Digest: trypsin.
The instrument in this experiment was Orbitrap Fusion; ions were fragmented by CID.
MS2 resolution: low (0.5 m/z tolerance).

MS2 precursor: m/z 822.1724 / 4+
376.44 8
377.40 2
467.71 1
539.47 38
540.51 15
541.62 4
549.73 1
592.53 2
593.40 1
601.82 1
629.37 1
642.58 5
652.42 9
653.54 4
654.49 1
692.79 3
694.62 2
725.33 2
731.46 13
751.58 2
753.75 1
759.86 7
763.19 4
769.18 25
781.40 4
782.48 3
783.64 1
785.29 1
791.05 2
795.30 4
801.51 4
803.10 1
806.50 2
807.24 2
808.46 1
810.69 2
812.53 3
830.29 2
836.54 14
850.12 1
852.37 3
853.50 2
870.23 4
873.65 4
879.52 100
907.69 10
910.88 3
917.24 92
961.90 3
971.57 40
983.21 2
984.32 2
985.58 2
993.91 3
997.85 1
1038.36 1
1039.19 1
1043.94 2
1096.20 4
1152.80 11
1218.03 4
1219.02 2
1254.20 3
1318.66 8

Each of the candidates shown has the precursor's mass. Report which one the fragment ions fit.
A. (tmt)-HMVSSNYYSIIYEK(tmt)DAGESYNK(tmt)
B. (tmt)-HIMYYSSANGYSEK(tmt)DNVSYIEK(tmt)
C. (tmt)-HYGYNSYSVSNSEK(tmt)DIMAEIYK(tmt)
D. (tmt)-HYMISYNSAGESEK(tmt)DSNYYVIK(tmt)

(tmt)-HYGYNSYSVSNSEK(tmt)DIMAEIYK(tmt), option C.

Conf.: confident
Labelled peaks:
mz,ion
376.44,y1
539.47,y2
652.42,y3
781.40,y4
852.37,y5
694.62,b10++
836.54,a5
377.40,y1 isotope
540.51,y2 isotope
653.54,y3 isotope